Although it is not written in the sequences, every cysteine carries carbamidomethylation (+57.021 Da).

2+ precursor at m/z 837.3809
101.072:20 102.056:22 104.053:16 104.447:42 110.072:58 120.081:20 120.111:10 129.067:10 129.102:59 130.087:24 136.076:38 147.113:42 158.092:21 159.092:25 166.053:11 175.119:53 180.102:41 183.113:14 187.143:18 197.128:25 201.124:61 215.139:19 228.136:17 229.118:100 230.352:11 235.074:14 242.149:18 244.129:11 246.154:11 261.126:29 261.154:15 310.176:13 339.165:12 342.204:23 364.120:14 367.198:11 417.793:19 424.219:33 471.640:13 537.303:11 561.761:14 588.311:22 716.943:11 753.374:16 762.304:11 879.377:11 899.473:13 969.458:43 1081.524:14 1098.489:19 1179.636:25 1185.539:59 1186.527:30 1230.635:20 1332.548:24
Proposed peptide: VEIM(ox)SESESELGGYK
Chance of being right: 0.99
Alternative assignments: none
Formula: C70H112N16O29S; Intensity explained: 48%; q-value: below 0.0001; Source protein: Peptide chain release factor 1 (prfA, Q7WQE9); Species: Bordetella bronchiseptica; Neutral mass: 1672.747 Da; Residues whose order the peaks leave open: V1-E2, S7-E8, S9-E10
Assignments:
ion	m/z
y1 +K	147.113
y2 +Y	310.176
y3 +G	367.198
y4 +G	424.219
y5 +L	537.303
y7 +SE	753.374
y9 +SE	969.458
y10 +E	1098.489
y11 +S	1185.539
y12 +M(ox)	1332.548
b2 +VE	229.118
b3 +I	342.204
y1-H2O	129.102
y1-NH3	130.087
a2	201.124
int. LGG	228.136
int. M(ox)SE	364.120
immonium E	102.056
immonium M	104.053
immonium Y	136.076

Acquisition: Sample species: Bordetella bronchiseptica. Conditions of this sample: material: cells; medium: Stainer-Scholte medium. Digested with trypsin. For these measurements the instrument was Q Exactive.